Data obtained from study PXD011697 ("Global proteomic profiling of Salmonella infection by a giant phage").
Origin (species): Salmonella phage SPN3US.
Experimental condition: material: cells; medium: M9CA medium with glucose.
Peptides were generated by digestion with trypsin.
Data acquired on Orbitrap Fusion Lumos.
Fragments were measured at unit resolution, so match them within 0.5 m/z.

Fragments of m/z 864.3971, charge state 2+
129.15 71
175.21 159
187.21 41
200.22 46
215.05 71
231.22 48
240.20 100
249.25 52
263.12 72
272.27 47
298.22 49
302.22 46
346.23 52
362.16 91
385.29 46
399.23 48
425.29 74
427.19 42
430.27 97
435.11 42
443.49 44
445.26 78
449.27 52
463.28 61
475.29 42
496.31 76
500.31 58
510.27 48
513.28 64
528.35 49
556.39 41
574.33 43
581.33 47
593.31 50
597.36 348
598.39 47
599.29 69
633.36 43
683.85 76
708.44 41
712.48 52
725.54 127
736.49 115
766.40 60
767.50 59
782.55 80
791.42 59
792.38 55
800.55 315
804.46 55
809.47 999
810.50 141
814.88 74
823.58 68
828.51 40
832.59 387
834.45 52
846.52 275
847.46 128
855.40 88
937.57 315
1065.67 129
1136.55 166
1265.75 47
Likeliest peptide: VDM(ox)TEAQKPDTASYR - very high, 99%
Modified residues: oxidation on M3; Share of listed intensity explained: 49%; Stretches of unproven order: S13-Y14
Identified fragments: 175.21 [y1 +R]; 425.29 [y3 +SY]; 496.31 [y4 +A]; 597.36 [y5 +T]; 712.48 [y6 +D]; 809.47 [y7 +P]; 937.57 [y8 +K]; 1065.67 [y9 +Q]; 1136.55 [y10 +A]; 1265.75 [y11 +E]; 633.36 [y11^2]; 683.85 [y12^2 +T]; 814.88 [y14^2 +DM(ox)]; 215.05 [b2 +VD]; 362.16 [b3 +M(ox)]; 463.28 [b4 +T]; 445.26 [b4-H2O]; 574.33 [b5-H2O]; 187.21 [a2]; 855.40 [prec-H2O^2]; 598.39 [y5+i]; 810.50 [y7+i]